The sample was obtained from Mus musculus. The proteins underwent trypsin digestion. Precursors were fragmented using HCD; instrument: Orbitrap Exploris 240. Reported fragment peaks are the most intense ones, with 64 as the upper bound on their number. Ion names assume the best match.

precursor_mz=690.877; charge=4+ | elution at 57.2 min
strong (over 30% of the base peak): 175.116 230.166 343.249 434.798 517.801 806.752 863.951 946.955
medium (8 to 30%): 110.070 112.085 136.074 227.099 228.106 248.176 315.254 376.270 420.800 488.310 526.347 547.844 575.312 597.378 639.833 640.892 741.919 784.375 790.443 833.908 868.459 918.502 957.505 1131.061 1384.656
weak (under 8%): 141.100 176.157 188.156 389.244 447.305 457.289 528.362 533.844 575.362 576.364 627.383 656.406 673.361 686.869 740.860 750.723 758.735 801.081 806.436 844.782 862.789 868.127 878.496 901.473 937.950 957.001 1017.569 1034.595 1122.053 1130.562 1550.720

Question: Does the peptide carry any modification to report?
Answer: Yes. What should be reported: a TMT 6/10/11-plex tag on the N-terminus and a TMT 6/10/11-plex tag on K4.

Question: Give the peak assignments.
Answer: 112.085 = immonium R-NH3, 136.074 = immonium Y, 175.116 = y1, 227.099 = internal-PE, 230.166 = tag ion, 315.254 = a1, 343.249 = b1, 389.244 = y3, 434.798 = b4(2+), 488.310 = y4, 517.801 = y8(2+), 526.347 = internal-PAK[TMT6plex], 547.844 = b6(2+), 575.312 = y9(2+), 597.378 = b7(2+), 627.383 = y5-NH3, 639.833 = y10(2+), 640.892 = b8(2+), 740.860 = y12(2+), 741.919 = b10(2+), 750.723 = y17(3+), 784.375 = y13(2+), 790.443 = y6-NH3, 806.436 = b11(2+), 806.752 = y19(3+), 833.908 = y14(2+), 862.789 = b19(3+), 863.951 = b12(2+), 918.502 = y7-NH3, 937.950 = y16-H2O(2+), 946.955 = y16(2+), 1017.569 = y8-NH3, 1034.595 = y8, 1550.720 = y13-NH3

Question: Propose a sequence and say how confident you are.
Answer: [TMT6plex]-LPAK[TMT6plex]PEVSSDEDVQYRVITR - 0.99

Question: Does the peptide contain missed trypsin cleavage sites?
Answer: 1 in total, after R16.

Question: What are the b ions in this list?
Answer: b1, b4, b6, b7, b8, b10, b11, b12 and b19.